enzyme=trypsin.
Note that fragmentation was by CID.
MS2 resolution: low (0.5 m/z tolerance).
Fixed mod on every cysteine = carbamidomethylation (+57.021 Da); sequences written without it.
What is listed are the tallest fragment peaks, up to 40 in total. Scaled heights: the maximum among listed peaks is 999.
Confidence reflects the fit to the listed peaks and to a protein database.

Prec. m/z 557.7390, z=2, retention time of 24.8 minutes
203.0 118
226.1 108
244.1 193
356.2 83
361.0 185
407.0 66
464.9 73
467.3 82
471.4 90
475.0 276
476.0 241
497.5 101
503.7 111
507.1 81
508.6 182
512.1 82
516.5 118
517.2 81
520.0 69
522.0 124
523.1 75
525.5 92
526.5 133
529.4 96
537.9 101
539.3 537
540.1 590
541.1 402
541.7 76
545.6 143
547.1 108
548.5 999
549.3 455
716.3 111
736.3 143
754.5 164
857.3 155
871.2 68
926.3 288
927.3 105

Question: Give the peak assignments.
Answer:
y2 244.1
y3 407.0
y6 754.5
y8 926.3
b4 361.0
b8 871.2
y2-H2O 226.1
y4-H2O 520.0
y6-H2O 736.3
precursor-H2O^2 548.5
y8 isotope 927.3

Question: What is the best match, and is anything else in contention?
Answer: STGDDTMYPK
P(correct): 0.99

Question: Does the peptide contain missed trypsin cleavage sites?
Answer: No missed cleavages.